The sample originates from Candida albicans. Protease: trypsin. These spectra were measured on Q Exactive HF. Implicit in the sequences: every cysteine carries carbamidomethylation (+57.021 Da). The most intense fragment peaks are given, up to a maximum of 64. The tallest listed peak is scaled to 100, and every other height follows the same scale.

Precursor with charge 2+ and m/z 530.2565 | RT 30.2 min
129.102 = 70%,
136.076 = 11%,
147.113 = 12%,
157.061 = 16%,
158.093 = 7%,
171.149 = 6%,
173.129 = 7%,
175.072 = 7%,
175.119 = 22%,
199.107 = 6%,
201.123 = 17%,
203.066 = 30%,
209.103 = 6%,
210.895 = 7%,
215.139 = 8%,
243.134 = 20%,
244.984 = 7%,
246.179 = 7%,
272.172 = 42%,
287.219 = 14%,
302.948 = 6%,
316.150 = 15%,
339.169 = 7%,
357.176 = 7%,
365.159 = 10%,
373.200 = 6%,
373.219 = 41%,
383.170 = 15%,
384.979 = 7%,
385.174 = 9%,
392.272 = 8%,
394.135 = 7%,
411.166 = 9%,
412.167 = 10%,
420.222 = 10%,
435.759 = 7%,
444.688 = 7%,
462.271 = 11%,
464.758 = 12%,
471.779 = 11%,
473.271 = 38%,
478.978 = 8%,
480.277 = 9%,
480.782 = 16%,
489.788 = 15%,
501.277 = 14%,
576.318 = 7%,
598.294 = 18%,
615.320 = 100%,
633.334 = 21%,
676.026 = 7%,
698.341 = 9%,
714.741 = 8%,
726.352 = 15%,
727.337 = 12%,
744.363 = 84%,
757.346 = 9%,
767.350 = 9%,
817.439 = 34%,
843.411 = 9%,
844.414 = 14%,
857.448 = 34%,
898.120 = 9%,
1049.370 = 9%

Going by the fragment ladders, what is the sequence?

Neutral precursor mass: 1058.498 Da, from m/z 530.2565 at charge 2+.

y series, reading in from the C-terminus, initial value water plus a proton (19.018):
y1 175.119: +156.101 = R
y2 272.172: +97.053 = P
y3 373.219: +101.047 = T
y4 501.277: +128.058 = Q
y5 615.320: +114.043 = N
y6 744.363: +129.043 = E
y7 857.448: +113.085 = L/I
Step from the final y ion to the whole peptide (MH+): 202.06 = maybe A + M, or D + S; order not shown

b ladder (N-terminus first), start = proton (1.007):
b2 203.066: +202.059 = maybe A + M, or D + S; order not shown
b3 316.150: +113.084 = L/I

So far the sequence reads <202.059>LENQTPR, with masses in place of the unread parts. I and L are not distinguished.

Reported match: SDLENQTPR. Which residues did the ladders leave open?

Gap 202.059 -> SD (202.059)
Peptide mass: 1058.499 Da (calculated).

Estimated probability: 99%
Labelled peaks: y(1) 175.119 | y(2) 272.172 | y(3) 373.219 | y(4) 501.277 | y(5) 615.320 | y(6) 744.363 | y(7) 857.448 | b(2) 203.066 | b(3) 316.150 | y(1)-NH3 158.093 | y(5)-NH3 598.294 | y(6)-H2O 726.352 | y(6)-NH3 727.337 | y(7)-H2O²⁺ 420.222 | a(2) 175.072 | int TP 199.107 | int LE-CO 215.139 | int LE 243.134 | int LEN 357.176